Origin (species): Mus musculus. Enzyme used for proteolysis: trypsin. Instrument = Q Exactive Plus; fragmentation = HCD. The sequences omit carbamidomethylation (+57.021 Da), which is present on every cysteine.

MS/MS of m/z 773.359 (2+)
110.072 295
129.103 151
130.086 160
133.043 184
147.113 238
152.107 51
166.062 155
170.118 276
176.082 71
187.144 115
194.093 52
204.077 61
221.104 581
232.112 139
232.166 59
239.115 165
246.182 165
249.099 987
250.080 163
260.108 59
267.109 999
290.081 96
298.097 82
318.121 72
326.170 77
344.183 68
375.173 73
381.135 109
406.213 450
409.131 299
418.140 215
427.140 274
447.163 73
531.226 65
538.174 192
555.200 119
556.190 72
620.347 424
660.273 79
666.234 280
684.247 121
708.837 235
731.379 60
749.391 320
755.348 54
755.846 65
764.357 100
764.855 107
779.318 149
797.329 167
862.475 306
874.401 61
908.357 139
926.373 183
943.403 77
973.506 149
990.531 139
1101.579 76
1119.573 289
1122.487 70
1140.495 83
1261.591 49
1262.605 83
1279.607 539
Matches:
1. EHCEQLEK[hydroxyisobutyryl]CVK	0.90
Molecular formula: C63H104N18O23S2; Theoretical neutral mass: 1544.6963 Da; Share of listed intensity explained: 80%; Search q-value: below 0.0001; Taxon: Mus musculus; Observed mass: 1544.703 Da; Order taken from the database: none
Peak labels: y1 at 147.113 | y2 at 246.182 | y3 at 406.213 | y4 at 620.347 | y5 at 749.391 | y6 at 862.475 | y7 at 990.531 | y8 at 1119.573 | y9 at 1279.607 | y10^2+ at 708.837 | b2 at 267.109 | b3 at 427.140 | b4 at 556.190 | b5 at 684.247 | b6 at 797.329 | b7 at 926.373 | b8 at 1140.495 | y1-H2O at 129.103 | y1-NH3 at 130.086 | y5-H2O at 731.379 | y7-NH3 at 973.506 | y9-H2O at 1261.591 | b2-H2O at 249.099 | b3-H2O at 409.131 | b4-H2O at 538.174 | b5-H2O at 666.234 | b6-H2O at 779.318 | b7-H2O at 908.357 | b8-H2O at 1122.487 | a2 at 239.115 | prec-H2O^2+ at 764.357 | CV-CO internal at 232.112 | CV internal at 260.108 | CE internal at 290.081 | HC internal at 298.097 | EK[hydroxyisobutyryl]-H2O internal at 326.170 | EK[hydroxyisobutyryl] internal at 344.183 | K[hydroxyisobutyryl]C internal at 375.173 | CEQ internal at 418.140 | CEQL internal at 531.226 | HCEQ internal at 555.200 | imm H at 110.072 | imm C(cam) at 133.043 | prec-H2O^2+ iso1 at 764.855